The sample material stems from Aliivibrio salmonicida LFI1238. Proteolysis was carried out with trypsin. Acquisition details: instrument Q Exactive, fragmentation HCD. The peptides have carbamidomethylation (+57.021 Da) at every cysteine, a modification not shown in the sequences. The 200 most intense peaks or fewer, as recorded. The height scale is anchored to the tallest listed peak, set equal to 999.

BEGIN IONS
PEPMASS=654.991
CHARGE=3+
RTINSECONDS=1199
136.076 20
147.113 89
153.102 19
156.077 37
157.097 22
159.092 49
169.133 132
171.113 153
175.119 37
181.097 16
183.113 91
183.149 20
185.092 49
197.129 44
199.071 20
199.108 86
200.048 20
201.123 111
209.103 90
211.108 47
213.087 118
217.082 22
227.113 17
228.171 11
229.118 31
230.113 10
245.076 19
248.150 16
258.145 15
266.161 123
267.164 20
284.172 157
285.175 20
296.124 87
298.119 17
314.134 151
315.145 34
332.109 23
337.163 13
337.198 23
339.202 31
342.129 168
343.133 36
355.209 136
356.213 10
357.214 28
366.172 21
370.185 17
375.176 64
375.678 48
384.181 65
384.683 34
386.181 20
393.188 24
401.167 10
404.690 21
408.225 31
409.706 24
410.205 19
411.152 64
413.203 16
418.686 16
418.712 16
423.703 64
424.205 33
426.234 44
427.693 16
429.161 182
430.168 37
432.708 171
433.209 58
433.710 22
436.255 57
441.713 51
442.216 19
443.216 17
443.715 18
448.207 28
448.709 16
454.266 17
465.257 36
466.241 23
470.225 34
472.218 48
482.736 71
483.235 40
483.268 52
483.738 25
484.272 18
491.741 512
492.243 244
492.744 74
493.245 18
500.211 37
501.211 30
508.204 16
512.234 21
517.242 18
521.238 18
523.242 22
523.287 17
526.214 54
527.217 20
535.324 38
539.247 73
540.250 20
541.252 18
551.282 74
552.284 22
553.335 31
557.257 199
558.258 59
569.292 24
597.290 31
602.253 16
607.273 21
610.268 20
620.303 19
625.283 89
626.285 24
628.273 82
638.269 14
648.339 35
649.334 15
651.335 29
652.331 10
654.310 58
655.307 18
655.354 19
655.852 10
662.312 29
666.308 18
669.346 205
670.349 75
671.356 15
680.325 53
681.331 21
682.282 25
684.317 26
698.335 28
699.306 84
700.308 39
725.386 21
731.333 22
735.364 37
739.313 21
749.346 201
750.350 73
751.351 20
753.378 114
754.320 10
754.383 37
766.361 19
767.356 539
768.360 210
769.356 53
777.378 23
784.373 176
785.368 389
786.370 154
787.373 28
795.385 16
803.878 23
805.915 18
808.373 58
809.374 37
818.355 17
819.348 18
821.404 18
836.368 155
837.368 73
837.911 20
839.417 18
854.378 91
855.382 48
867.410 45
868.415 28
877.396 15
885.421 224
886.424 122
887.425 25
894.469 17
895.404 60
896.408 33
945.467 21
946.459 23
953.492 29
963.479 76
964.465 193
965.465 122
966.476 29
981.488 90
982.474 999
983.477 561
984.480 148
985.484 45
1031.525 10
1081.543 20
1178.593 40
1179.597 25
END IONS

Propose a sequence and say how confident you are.
1) EVKPDESPVPTDWQAHK | 99%

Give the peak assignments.
- 147.113: y1
- 157.097: int(SP-CO)
- 159.092: immonium W
- 169.133: int(PV-CO)
- 171.113: int(PT-CO)
- 181.097: int(PT-H2O)
- 185.092: int(SP)
- 197.129: int(PV)
- 199.071: int(ES-H2O)
- 199.108: int(PT)
- 201.123: a2
- 209.103: int(AH)
- 211.108: b2-H2O
- 213.087: int(PD)
- 217.082: int(ES)
- 228.171: int(VK)
- 229.118: b2
- 245.076: int(DE)
- 266.161: y2-H2O
- 267.164: y2-H2O iso1
- 284.172: y2
- 285.175: y2 iso1
- 296.124: int(ESP-H2O)
- 314.134: int(ESP)
- 315.145: int(WQ)
- 332.109: int(DES)
- 337.163: int(QAH)
- 337.198: y3-H2O
- 339.202: b3-H2O
- 342.129: int(PDE)
- 343.133: int(PDE) iso1
- 355.209: y3
- 356.213: y3 iso1
- 357.214: b3
- 384.181: b7-H2O²⁺
- 384.683: b7-H2O²⁺ iso1
- 386.181: int(WQA)
- 393.188: b7²⁺
- 413.203: int(ESPV)
- 429.161: int(PDES)
- 430.168: int(PDES) iso1
- 432.708: b8-H2O²⁺
- 433.209: b8-H2O²⁺ iso1
- 433.710: b8-H2O²⁺ iso2
- 436.255: b4-H2O
- 441.713: b8²⁺
- 442.216: b8²⁺ iso1
- 454.266: b4
- 465.257: y4-H2O
- 466.241: y4-NH3
- 470.225: int(KPDE)
- 482.736: b9-NH3²⁺
- 483.235: b9-NH3²⁺ iso1
- 483.268: y4
- 483.738: b9-NH3²⁺ iso2
- 484.272: y4 iso1
- 491.741: y8²⁺
- 492.243: y8²⁺ iso1
- 492.744: y8²⁺ iso2
- 493.245: y8²⁺ iso3
- 500.211: int(PTDW)
- 501.211: int(DWQA)
- 523.242: int(WQAH)
- 526.214: int(PDESP)
- 527.217: int(PDESP) iso1
- 551.282: b5-H2O
- 552.284: b5-H2O iso1
- 569.292: b5
- 625.283: int(PDESPV)
- 626.285: int(PDESPV) iso1
- 628.273: int(PTDWQ)
- 669.346: y5
- 670.349: y5 iso1
- 671.356: y5 iso2
- 680.325: b6-H2O
- 681.331: b6-H2O iso1
- 698.335: b6
- 699.306: int(PTDWQA)
- 700.308: int(PTDWQA) iso1
- 766.361: y6-H2O
- 767.356: b7-H2O
- 768.360: b7-H2O iso1
- 769.356: b7-H2O iso2
- 784.373: y6
- 785.368: b7
- 786.370: b7 iso1
- 787.373: b7 iso2
- 803.878: y14²⁺
- 867.410: y7-H2O
- 868.415: y7-H2O iso1
- 885.421: y7
- 886.424: y7 iso1
- 887.425: y7 iso2
- 953.492: a9
- 963.479: b9-H2O
- 964.465: b9-NH3
- 965.465: b9-NH3 iso1
- 966.476: b9-NH3 iso2
- 981.488: b9
- 982.474: y8
- 983.477: y8 iso1
- 984.480: y8 iso2
- 985.484: y8 iso3
- 1081.543: y9
- 1178.593: y10
- 1179.597: y10 iso1

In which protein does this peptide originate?
O-antigen length determinant protein (wzz, B6EPI3), residues 161 to 177.